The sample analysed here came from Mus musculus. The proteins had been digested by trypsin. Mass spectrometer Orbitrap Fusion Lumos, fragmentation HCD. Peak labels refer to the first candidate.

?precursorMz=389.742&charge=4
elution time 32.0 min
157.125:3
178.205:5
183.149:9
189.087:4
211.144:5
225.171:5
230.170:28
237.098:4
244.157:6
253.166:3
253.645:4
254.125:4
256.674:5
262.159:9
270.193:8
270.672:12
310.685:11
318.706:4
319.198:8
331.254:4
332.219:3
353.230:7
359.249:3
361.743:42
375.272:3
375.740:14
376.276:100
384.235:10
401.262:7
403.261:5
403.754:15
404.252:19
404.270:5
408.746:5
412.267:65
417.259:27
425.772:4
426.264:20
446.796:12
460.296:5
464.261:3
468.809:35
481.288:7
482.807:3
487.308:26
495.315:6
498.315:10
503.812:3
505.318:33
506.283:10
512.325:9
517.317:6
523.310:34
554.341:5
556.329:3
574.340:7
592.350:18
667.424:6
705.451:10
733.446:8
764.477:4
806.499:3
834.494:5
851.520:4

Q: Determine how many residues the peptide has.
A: The peptide has 11 residues.

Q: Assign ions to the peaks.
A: 376.276 y1, 505.318 y2, 253.166 y2++, 592.350 y3, 270.193 b2, 384.235 b3, 270.672 b4++, 319.198 b5++, 375.740 b6++, 851.520 b7, 426.264 b7++, 482.807 b8++, 359.249 y1-NH3, 487.308 y2-H2O, 244.157 y2-H2O++, 574.340 y3-H2O, 523.310 b4-NH3, 262.159 b4-NH3++, 310.685 b5-NH3++, 733.446 b6-NH3, 834.494 b7-NH3, 417.259 b7-H2O++, 517.317 b9-H2O++, 183.149 int(PL-CO), 211.144 int(PL), 481.288 int(LNRP), 230.170 tag ion

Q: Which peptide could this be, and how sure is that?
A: RLNRPLTLSEK(+229.16)
How sure: 99%

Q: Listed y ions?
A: y1, y2 and y3.

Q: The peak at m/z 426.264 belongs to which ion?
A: m/z 426.264: b7++, the first 7 residues (RLNRPLT), charge 2+.